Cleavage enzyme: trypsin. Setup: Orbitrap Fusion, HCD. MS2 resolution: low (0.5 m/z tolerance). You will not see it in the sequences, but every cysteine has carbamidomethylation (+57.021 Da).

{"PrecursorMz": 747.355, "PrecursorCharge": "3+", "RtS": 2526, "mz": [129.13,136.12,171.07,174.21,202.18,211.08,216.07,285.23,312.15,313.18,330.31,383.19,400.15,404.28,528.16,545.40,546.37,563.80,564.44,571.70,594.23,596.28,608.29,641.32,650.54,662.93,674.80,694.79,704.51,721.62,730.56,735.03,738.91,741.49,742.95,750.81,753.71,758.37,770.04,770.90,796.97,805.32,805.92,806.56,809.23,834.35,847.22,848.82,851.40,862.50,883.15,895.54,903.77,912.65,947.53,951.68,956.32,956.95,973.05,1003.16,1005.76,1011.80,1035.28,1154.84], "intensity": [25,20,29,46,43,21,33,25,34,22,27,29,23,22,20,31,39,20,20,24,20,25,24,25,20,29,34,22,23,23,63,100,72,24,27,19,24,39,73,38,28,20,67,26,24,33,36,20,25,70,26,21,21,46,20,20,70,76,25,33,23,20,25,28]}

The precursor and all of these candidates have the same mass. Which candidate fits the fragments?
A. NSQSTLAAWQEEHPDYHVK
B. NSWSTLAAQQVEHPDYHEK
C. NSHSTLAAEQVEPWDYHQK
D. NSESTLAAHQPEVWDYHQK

NSQSTLAAWQEEHPDYHVK, option A.

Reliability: 0.99
Ion assignments: 770.04 (y12 2+), 956.32 (y16 2+), 912.65 (y15 2+), 174.21 (a2), 202.18 (b2), 758.37 (y6), 546.37 (y4), 312.15 (b3-H2O), 383.19 (y3), 330.31 (b3), 641.32 (y10 2+), 129.13 (y1-H2O), 400.15 (b4-NH3), 895.54 (y7), 805.32 (y13 2+), 136.12 (immonium Y)